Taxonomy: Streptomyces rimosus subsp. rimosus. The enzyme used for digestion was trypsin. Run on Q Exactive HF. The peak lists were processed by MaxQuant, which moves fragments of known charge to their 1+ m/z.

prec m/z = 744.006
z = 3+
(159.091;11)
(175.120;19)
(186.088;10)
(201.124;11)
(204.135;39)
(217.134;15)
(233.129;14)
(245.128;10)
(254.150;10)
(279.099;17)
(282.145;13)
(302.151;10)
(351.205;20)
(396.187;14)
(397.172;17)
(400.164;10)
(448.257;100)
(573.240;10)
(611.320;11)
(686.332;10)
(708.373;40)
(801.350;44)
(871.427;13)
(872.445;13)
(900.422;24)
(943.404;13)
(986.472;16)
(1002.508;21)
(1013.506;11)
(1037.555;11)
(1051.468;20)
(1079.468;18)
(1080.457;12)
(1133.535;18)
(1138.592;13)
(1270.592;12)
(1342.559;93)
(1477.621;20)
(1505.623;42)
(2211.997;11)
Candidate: QGLDFFHDHFDYPYPFGK 0.99
Matched intensity: 75% | Backbone bonds with an ion: 11 of 17 | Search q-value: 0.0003 | Taxon: Streptomyces rimosus | Measured neutral mass: 2228.996 Da
Interpreted peaks: y2+ = 204.14; y3+ = 351.21; y4+ = 448.26; y5+ = 611.32; y6+ = 708.37; y7+ = 871.43; y8+ = 986.47; y9+ = 1133.54; y10+ = 1270.59; y17++ = 1051.47; b2+ = 186.09; b3-NH3+ = 282.15; b4-H2O+ = 396.19; b4-NH3+ = 397.17; b8-NH3+ = 943.40; b9-H2O+ = 1079.47; b9-NH3+ = 1080.46; b11-NH3+ = 1342.56; b12-NH3+ = 1505.62; b13-H2O++ = 801.35; int. PF-CO = 217.13; int. PF = 245.13; int. DY = 279.10; int. PFG = 302.15; int. FHD = 400.16